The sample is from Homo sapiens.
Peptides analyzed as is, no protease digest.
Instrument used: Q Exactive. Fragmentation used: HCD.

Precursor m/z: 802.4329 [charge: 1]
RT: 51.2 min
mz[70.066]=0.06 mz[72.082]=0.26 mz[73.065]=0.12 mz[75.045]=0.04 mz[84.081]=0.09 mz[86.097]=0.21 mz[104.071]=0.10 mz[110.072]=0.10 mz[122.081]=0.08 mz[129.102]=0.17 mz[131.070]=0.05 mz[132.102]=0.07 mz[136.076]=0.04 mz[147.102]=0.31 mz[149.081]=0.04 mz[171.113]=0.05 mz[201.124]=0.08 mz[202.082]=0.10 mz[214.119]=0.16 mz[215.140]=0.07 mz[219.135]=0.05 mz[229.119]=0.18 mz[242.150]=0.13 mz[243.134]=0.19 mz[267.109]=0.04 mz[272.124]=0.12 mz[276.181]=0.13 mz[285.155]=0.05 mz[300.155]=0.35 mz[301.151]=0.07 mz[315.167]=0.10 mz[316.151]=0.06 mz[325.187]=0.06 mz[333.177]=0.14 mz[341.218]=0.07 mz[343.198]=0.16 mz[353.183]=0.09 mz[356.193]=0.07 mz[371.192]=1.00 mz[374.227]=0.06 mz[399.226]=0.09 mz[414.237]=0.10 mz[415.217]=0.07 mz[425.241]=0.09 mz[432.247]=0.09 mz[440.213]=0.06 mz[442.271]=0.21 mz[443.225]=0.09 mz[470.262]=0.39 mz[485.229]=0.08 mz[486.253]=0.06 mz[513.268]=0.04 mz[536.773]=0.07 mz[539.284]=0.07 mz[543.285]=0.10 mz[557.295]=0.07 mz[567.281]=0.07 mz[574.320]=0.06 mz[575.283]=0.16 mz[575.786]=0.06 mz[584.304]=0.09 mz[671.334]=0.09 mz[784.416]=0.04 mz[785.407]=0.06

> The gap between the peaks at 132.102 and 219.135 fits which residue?
The gap amounts to 87.033; the matching residue is serine (S) at residue mass 87.032.

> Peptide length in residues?
The peptide is 8 residues long.

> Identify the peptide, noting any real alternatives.
VEAAVNSL
Confidence in the match: fairly confident
Next best: LQEVNSL, doubtful

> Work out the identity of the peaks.
y1 (132.10), y2 (219.14), y3 (333.18), y4 (432.25), y6 (574.32), b2 (229.12), b3 (300.16), b4 (371.19), b5 (470.26), b6 (584.30), b7 (671.33), y3-18 (315.17), y4-18 (414.24), y4-17 (415.22), y5-17 (486.25), y6-17 (557.30), b4-18 (353.18), b6-17 (567.28), a2 (201.12), a4 (343.20), precursor-18 (784.42), precursor-17 (785.41), internal AV (171.11), internal NS (202.08), internal VN (214.12), internal AAV (242.15), internal EAA (272.12), internal AVN (285.16), internal VNS (301.15), internal AAVN (356.19), immonium V (72.08), immonium L/I (86.10)

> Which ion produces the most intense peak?
The ion observed at m/z 371.192 is b4. It represents the first 4 residues (VEAA), charge 1+.

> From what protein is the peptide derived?
Ferritin light chain (FTL, P02792), residues 13 to 20.

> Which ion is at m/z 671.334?
The annotation at m/z 671.334 is b7, which stands for the first 7 residues (VEAAVNS), charge 1+.